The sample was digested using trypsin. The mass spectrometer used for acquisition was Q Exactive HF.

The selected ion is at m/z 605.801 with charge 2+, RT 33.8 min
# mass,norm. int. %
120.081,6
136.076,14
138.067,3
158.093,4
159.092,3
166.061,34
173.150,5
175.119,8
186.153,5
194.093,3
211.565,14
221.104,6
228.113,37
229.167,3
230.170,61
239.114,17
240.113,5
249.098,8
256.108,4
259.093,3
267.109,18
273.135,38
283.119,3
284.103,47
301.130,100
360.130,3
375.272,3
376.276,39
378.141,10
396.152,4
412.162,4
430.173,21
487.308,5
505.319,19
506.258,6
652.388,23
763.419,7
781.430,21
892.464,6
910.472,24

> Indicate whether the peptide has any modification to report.
Yes, the peptide carries a TMT 6/10/11-plex tag on K7.

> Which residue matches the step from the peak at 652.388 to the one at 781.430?
It works out to 129.042, which fits glutamate (E) (residue mass 129.043).

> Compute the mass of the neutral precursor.
The calculation (m/z − 1.00728) × 2 returns 1209.587 Da.

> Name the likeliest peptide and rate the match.
1) YHEEFEK[TMT6plex]	very high, 99%

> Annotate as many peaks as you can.
301.13 b2, 230.17 intact tag, 376.28 y1, 273.14 a2, 910.47 y5, 652.39 y3, 430.17 b3, 781.43 y4, 505.32 y2, 267.11 internal-HE, 239.11 internal-HE-CO, 136.08 Imm-Y, 378.14 internal-HEE-H2O, 249.10 internal-HE-H2O, 763.42 y4-H2O, 892.46 y5-H2O, 120.08 Imm-F, 487.31 y2-H2O, 412.16 b3-H2O, 396.15 internal-HEE, 259.09 internal-EE, 283.12 b2-H2O

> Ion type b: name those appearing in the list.
b2 and b3.

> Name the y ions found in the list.
y1, y2, y3, y4 and y5.

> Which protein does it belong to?
LIM and SH3 domain protein 1 (Lasp1, Q61792), residues 122 to 128.

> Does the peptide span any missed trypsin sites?
None.